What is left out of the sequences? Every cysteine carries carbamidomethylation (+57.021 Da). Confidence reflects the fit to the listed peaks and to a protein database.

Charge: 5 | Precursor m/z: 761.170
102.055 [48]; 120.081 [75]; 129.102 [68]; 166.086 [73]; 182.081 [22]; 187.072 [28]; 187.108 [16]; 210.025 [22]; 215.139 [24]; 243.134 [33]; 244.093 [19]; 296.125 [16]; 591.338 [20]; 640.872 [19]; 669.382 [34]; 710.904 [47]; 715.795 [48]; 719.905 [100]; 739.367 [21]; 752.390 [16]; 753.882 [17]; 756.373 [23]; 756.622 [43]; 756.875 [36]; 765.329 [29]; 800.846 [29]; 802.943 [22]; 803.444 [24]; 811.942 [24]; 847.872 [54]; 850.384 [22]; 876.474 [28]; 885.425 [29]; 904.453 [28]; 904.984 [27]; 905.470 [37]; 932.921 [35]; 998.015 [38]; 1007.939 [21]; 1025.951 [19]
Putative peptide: GSLGKGIREPVSVGTPSEGEGLGADGQEHKEDTFDVF (very likely, 90%)
Intensity explained: 56%
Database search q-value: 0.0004
Fragment annotation:
102.055 [48] immonium E; 120.081 [75] immonium F; 129.102 [68] none; 166.086 [73] y(1); 182.081 [22] none; 187.072 [28] EG internal; 187.108 [16] VS internal; 210.025 [22] none; 215.139 [24] none; 243.134 [33] none; 244.093 [19] GEG internal; 296.125 [16] none; 591.338 [20] b(12)^2; 640.872 [19] b(13)^2; 669.382 [34] b(14)^2; 710.904 [47] b(15)-H2O^2; 715.795 [48] none; 719.905 [100] b(15)^2; 739.367 [21] none; 752.390 [16] none; 753.882 [17] none; 756.373 [23] none; 756.622 [43] none; 756.875 [36] none; 765.329 [29] none; 800.846 [29] none; 802.943 [22] b(17)-H2O^2; 803.444 [24] b(17)-NH3^2; 811.942 [24] b(17)^2; 847.872 [54] y(15)^2; 850.384 [22] none; 876.474 [28] b(18)^2; 885.425 [29] none; 904.453 [28] none; 904.984 [27] b(19)^2; 905.470 [37] none; 932.921 [35] y(17)^2; 998.015 [38] b(21)^2; 1007.939 [21] none; 1025.951 [19] y(19)^2

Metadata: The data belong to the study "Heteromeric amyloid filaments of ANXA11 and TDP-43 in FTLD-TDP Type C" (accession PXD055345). The biological source of the sample is Homo sapiens. The sample: material: prefrontal cortex, sarkosyl-insoluble filament extract; clinical group: FTLD-TDP type C; extract: sarkosyl-insoluble, chymotrypsin digest; fraction: 3. Proteins were subjected to digestion with chymotrypsin. Peptides were fragmented with HCD and the spectra were recorded on Q Exactive Plus.